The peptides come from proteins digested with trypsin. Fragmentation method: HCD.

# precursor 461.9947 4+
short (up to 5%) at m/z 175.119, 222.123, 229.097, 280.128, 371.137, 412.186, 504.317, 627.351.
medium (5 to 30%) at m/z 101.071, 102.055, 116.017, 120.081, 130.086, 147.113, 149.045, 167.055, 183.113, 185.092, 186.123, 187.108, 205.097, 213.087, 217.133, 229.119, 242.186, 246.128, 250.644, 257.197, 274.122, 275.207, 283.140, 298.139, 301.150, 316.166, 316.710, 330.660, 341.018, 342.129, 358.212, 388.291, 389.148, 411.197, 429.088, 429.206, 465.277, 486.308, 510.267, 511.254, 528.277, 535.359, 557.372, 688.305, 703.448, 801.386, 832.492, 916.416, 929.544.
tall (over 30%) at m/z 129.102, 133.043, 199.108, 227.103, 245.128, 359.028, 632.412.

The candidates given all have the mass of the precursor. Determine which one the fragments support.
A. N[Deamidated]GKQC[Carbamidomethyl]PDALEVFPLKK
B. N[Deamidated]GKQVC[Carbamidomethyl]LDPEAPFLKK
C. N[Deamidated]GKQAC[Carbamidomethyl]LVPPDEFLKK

N[Deamidated]GKQVC[Carbamidomethyl]LDPEAPFLKK, labeled B.

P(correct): 98%
Matched peaks: 101.07 (imm Q), 102.06 (imm E), 120.08 (imm F), 129.10 (y1-H2O), 130.09 (y1-NH3), 133.04 (imm C(cam)), 147.11 (y1), 257.20 (y2-H2O), 275.21 (y2), 280.13 (internal PEA-H2O), 283.14 (b3-H2O), 298.14 (internal PEA), 301.15 (b3), 316.17 (internal APF), 316.71 (y5++), 342.13 (internal DPE), 358.21 (internal PFL), 388.29 (y3), 389.15 (internal C[Carbamidomethyl]LD), 411.20 (b4-H2O), 412.19 (b4-NH3), 429.21 (b4), 465.28 (y8++), 486.31 (internal PFLK), 510.27 (b5-H2O), 511.25 (b5-NH3), 528.28 (b5), 535.36 (y4), 632.41 (y5), 688.31 (b6), 703.45 (y6), 801.39 (b7), 832.49 (y7), 916.42 (b8), 929.54 (y8)